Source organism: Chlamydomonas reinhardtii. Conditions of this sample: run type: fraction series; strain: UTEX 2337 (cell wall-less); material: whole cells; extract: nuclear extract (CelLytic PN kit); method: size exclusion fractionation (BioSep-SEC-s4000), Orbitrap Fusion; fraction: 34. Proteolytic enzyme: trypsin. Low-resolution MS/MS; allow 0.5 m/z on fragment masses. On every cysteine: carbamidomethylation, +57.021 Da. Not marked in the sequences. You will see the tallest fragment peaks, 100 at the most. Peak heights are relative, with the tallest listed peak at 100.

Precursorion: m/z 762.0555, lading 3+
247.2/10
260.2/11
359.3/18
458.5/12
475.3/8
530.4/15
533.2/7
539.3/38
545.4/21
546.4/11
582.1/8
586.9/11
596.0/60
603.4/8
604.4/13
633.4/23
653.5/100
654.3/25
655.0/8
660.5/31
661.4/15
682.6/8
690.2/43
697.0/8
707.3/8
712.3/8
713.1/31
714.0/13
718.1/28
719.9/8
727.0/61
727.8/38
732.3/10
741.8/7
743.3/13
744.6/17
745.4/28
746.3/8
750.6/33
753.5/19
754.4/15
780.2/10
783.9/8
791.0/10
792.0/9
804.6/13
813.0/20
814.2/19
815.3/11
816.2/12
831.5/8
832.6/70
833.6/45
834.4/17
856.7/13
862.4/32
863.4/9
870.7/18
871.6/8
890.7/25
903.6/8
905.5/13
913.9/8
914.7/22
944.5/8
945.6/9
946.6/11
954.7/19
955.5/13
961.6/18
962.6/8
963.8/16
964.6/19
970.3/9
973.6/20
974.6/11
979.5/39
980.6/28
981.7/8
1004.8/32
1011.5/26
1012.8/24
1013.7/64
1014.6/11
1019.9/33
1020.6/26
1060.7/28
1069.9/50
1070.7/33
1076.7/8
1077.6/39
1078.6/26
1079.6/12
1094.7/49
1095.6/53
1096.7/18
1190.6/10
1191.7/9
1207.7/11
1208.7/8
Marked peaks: 260.2: y(2) +LK, 359.3: y(3) +V, 458.5: y(4) +V, 545.4: y(5) +S, 660.5: y(6) +D, 832.6: y(8) +AT, 979.5: y(9) +F, 1094.7: y(10) +D, 1207.7: y(11) +I, 712.3: y(14)^2 +SGA, 783.9: y(16)^2 +SG, 970.3: y(19)^2 +EKD, 1019.9: y(20)^2 +V, 247.2: b(2) +FV, 475.3: b(4) +VE, 603.4: b(5) +K, 862.4: b(8) +DSG, 1077.6: b(11) +SGA, 539.3: b(11)^2, 1190.6: b(12) +I, 596.0: b(12)^2, 653.5: b(13)^2 +D, 727.0: b(14)^2 +F, 813.0: b(16)^2 +AT, 870.7: b(17)^2 +D, 913.9: b(18)^2 +S, 963.8: b(19)^2 +V, 1069.9: b(21)^2 +VL, 604.4: y(11)^2 or y(18)^3, 661.4: y(6) iso1, 833.6: y(8) iso1, 863.4: b(8) iso1, 980.6: y(9) iso1, 1078.6: b(11) iso1, 1191.7: b(12) iso1, 1208.7: y(11) iso1
Top hit: FVVEKDSGSGAIDFATDSVVLK
Chance of being right: 99%
Modifications: none; Elemental formula: C102H162N24O35; Theoretical neutral mass: 2283.1634 Da; Precursor mass error: -8.2 ppm; Cleavages seen: 16 of 21; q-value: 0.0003; Source protein: Uncharacterized protein (CHLRE_09g406600v5, A8J7S1)